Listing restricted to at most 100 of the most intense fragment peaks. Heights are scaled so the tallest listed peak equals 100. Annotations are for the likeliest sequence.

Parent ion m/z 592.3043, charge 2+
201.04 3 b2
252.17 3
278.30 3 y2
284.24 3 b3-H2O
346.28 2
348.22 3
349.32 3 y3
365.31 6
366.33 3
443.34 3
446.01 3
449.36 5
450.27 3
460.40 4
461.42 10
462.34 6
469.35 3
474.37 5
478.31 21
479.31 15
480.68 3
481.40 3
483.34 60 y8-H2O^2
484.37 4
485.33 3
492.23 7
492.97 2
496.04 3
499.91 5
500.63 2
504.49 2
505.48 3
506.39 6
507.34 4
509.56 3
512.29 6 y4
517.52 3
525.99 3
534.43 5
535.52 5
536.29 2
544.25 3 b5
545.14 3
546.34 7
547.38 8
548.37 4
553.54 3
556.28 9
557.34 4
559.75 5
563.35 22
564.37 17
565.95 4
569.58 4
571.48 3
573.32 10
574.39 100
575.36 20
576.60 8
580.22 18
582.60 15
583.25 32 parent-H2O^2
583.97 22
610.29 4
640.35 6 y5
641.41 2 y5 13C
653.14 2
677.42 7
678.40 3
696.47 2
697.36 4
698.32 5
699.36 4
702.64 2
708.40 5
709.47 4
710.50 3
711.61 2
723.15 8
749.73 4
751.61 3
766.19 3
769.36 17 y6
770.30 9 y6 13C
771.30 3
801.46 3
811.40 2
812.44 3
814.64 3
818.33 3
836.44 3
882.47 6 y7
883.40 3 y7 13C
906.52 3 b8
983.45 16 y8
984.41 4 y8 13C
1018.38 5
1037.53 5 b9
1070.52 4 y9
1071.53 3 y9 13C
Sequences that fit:
1) ISTLEQYAMK, 99%
Modified residues: none; Precursor mass error: -1.2 ppm; Share of listed intensity explained: 26%; Bonds covered: 9 of 9; Measured neutral mass: 1182.594 Da; Stretches of unproven order: none

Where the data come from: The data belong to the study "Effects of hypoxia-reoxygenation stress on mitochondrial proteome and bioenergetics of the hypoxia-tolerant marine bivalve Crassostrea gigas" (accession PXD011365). Derived from Magallana gigas. Sample details: material: gill mitochondria; extract: phosphoprotein-enriched mitochondrial proteins. The proteins were cleaved with trypsin. The fragment scans are low resolution (about ±0.5 m/z).